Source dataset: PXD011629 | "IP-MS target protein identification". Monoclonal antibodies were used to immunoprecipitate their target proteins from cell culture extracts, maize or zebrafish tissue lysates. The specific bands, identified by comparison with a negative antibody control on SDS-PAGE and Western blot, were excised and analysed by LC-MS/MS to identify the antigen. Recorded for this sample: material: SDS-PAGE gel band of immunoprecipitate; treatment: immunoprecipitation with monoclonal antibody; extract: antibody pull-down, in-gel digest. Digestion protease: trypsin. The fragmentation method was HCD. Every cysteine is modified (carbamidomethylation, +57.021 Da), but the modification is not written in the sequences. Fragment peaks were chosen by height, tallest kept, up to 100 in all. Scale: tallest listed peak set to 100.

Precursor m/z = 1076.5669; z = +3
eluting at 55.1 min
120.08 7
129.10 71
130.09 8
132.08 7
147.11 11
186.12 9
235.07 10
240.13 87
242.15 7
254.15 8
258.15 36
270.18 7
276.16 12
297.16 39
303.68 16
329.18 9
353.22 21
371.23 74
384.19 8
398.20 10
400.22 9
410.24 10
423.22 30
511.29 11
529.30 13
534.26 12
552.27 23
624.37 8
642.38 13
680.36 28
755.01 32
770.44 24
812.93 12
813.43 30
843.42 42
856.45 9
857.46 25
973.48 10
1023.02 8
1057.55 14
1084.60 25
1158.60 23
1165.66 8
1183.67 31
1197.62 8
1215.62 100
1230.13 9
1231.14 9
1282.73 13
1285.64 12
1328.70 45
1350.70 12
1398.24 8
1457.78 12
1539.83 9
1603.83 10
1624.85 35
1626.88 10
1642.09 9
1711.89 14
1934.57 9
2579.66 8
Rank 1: EKISALQSAGVVVSM(ox)SPAQLGTTIYKEFEK (almost certain)
Modified residues: oxidation on M15
Calculated mass: 3226.6795 Da
Precursor error: -0.2 ppm
Share of listed intensity explained: 83%
Bond coverage: 21 of 29
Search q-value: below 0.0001
Organism: Homo sapiens
Precursor neutral mass: 3226.679 Da
Labelled peaks: imm F at 120.08 | y1-H2O at 129.10 | y1-NH3 at 130.09 | y1 at 147.11 | int SM(ox) at 235.07 | b2-H2O at 240.13 | int LQ at 242.15 | b2 at 258.15 | y2 at 276.16 | int PAQ at 297.16 | int LQS at 329.18 | b3-H2O at 353.22 | b3 at 371.23 | int SPAQ at 384.19 | int SALQ at 400.22 | int PAQL at 410.24 | y3 at 423.22 | b5-H2O at 511.29 | b5 at 529.30 | y4-H2O at 534.26 | y4 at 552.27 | b6-H2O at 624.37 | b6 at 642.38 | y5 at 680.36 | b7 at 770.44 | y14++ at 812.93 | y6 at 843.42 | y15++ at 856.45 | b8 at 857.46 | y17++ at 973.48 | y18++ at 1023.02 | y8 at 1057.55 | b11 at 1084.60 | y9 at 1158.60 | b12-H2O at 1165.66 | b12 at 1183.67 | y10-H2O at 1197.62 | y10 at 1215.62 | b13 at 1282.73 | y11 at 1328.70 | b16-CH4SO at 1539.83 | b16 at 1603.83 | y14 at 1624.85 | y15 at 1711.89